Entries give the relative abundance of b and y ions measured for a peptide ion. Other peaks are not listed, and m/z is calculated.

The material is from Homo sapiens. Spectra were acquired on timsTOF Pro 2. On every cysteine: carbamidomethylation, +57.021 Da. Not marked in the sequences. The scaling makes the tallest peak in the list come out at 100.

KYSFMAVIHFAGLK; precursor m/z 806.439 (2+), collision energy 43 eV
mz:292.166 ab:92 (b2)
mz:388.255 ab:78 (y4)
mz:526.266 ab:54 (b4)
mz:535.324 ab:75 (y5)
mz:657.307 ab:57 (b5)
mz:672.383 ab:74 (y6)
mz:728.344 ab:55 (b6)
mz:785.467 ab:93 (y7)
mz:827.412 ab:69 (b7)
mz:884.535 ab:64 (y8)
mz:940.496 ab:100 (b8)
mz:955.572 ab:80 (y9)
mz:1077.555 ab:73 (b9)
mz:1086.613 ab:9 (y10)
mz:1233.681 ab:76 (y11)
mz:1295.661 ab:11 (b11)
mz:1320.713 ab:68 (y12)
mz:1465.766 ab:11 (b13)

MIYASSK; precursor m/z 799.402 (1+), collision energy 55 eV
mz:321.177 ab:54 (y3)
mz:392.214 ab:100 (y4)
mz:408.195 ab:49 (b3)
mz:479.232 ab:90 (b4)
mz:555.277 ab:64 (y5)
mz:566.264 ab:52 (b5)
mz:668.361 ab:55 (y6)

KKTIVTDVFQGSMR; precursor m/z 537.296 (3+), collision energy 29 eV
mz:336.226 ab:43 (b6^2+)
mz:363.174 ab:4 (y6^2+)
mz:393.191 ab:61 (y3)
mz:393.740 ab:64 (b7^2+)
mz:412.708 ab:83 (y7^2+)
mz:450.213 ab:98 (y4)
mz:471.329 ab:34 (b4)
mz:570.397 ab:80 (b5)
mz:578.271 ab:62 (y5)
mz:671.445 ab:23 (b6)
mz:677.345 ab:100 (y12^2+)
mz:725.340 ab:66 (y6)
mz:741.393 ab:83 (y13^2+)
mz:786.472 ab:41 (b7)
mz:824.408 ab:38 (y7)
mz:885.540 ab:40 (b8)
mz:939.435 ab:50 (y8)
mz:1032.609 ab:50 (b9)
mz:1040.483 ab:49 (y9)
mz:1139.551 ab:26 (y10)

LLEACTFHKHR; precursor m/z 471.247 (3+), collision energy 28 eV
mz:227.175 ab:83 (b2)
mz:356.218 ab:58 (b3)
mz:413.228 ab:79 (y6^2+)
mz:440.273 ab:68 (y3)
mz:493.243 ab:23 (y7^2+)
mz:528.761 ab:58 (y8^2+)
mz:577.332 ab:100 (y4)
mz:587.286 ab:32 (b5)
mz:593.283 ab:98 (y9^2+)
mz:649.825 ab:66 (y10^2+)
mz:724.400 ab:54 (y5)
mz:825.448 ab:51 (y6)
mz:985.478 ab:37 (y7)
mz:1056.516 ab:25 (y8)

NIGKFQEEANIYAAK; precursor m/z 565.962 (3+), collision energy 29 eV
mz:440.232 ab:100 (y8^2+)
mz:452.250 ab:27 (y4)
mz:565.334 ab:16 (y5)
mz:679.377 ab:54 (y6)
mz:734.875 ab:52 (y13^2+)
mz:750.414 ab:34 (y7)
mz:791.417 ab:39 (y14^2+)
mz:817.420 ab:24 (b7)
mz:879.457 ab:33 (y8)
mz:946.463 ab:20 (b8)
mz:1017.500 ab:31 (b9)

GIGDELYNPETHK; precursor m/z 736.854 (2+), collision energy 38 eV
mz:472.204 ab:80 (b5)
mz:611.315 ab:38 (y5)
mz:725.358 ab:53 (y6)
mz:888.421 ab:48 (y7)
mz:1001.505 ab:100 (y8)
mz:1130.548 ab:40 (y9)
mz:1245.575 ab:42 (y10)
mz:1302.596 ab:41 (y11)

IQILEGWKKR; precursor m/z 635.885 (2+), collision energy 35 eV
mz:242.150 ab:37 (b2)
mz:355.234 ab:29 (b3)
mz:431.309 ab:64 (y3)
mz:597.361 ab:29 (b5)
mz:617.388 ab:19 (y4)
mz:674.410 ab:41 (y5)
mz:803.452 ab:55 (y6)
mz:840.461 ab:27 (b7)
mz:916.536 ab:100 (y7)
mz:1029.620 ab:51 (y8)

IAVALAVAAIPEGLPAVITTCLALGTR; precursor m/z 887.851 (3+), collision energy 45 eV
mz:468.318 ab:71 (b5)
mz:630.393 ab:41 (y6)
mz:780.498 ab:100 (b9)
mz:1105.603 ab:84 (y10)
mz:1204.672 ab:88 (y11)
mz:1372.762 ab:51 (y13)

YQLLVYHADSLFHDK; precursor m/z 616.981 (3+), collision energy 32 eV
mz:292.129 ab:31 (b2)
mz:399.199 ab:21 (y3)
mz:405.213 ab:40 (b3)
mz:535.257 ab:38 (y9^2+)
mz:546.267 ab:23 (y4)
mz:595.796 ab:16 (b10^2+)
mz:616.788 ab:34 (y10^2+)
mz:666.323 ab:34 (y11^2+)
mz:722.865 ab:90 (y12^2+)
mz:746.383 ab:27 (y6)
mz:779.407 ab:100 (y13^2+)
mz:780.429 ab:25 (b6)
mz:843.436 ab:54 (y14^2+)
mz:861.410 ab:27 (y7)
mz:932.447 ab:26 (y8)
mz:1069.506 ab:20 (y9)
mz:1232.569 ab:19 (y10)
mz:1331.638 ab:22 (y11)